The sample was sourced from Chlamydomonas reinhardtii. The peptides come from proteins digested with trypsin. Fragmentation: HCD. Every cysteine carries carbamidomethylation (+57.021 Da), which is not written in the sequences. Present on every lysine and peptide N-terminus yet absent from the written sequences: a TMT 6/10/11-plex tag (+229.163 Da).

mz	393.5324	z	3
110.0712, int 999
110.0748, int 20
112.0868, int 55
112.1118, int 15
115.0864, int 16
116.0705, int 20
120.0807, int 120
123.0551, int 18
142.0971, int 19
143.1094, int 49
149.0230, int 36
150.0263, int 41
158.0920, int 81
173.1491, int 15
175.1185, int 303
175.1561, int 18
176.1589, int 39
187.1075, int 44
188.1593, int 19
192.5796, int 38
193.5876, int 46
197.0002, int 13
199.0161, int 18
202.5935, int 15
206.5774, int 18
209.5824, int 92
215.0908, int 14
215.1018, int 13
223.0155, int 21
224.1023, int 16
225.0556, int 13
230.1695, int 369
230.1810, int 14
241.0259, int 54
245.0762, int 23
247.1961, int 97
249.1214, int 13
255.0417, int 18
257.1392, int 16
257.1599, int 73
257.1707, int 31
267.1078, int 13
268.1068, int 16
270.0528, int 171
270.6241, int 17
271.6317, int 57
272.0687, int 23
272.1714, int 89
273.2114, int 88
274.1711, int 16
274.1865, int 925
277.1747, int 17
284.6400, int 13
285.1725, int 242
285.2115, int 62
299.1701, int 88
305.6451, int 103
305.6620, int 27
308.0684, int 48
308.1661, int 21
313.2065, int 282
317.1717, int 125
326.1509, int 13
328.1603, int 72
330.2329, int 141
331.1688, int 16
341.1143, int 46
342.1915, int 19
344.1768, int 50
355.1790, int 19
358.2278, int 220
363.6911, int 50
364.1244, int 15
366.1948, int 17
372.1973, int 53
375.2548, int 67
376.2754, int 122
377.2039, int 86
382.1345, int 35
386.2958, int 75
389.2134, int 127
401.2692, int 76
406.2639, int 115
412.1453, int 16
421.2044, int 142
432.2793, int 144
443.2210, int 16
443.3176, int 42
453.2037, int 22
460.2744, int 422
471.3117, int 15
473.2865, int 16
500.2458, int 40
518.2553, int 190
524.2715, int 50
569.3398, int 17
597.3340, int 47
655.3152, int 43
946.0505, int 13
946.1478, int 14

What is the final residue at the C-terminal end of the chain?
It is arginine (R).

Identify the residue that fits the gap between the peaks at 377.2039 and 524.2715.
The observed gap, 147.0676, agrees with the residue mass of phenylalanine (F), 147.0684.

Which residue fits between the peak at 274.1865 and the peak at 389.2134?
The gap comes to 115.0269. The residue that fits is aspartate (D), residue mass 115.0269.

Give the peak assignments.
175.1185  y1
274.1865  y2
389.2134  y3
518.2553  y4
655.3152  y5
328.1603  y5(2+)
377.2039  b1
524.2715  b2
331.1688  b3(2+)
453.2037  b5(2+)
158.0920  y1-NH3
257.1599  y2-NH3
500.2458  y4-H2O
460.2744  b2-CH4SO
597.3340  b3-CH4SO
372.1973  precursor-CH4SO(3+)
364.1244  internal HED-H2O
382.1345  internal HED
110.0712  imm H
112.0868  imm R-NH3
120.0807  imm F
230.1695  intact tag

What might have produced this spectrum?
M[Oxidation]FHEDVR (near certain)

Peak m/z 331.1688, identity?
m/z 331.1688 = b3(2+); the first 3 residues (MFH), charge 2+.

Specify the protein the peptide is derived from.
AAA+ ATPase domain-containing protein (CHLRE_02g107050v5, A0A2K3E2P7), residues 2664 to 2670.

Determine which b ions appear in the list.
b1, b2, b3 and b5.

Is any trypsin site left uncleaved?
No, none.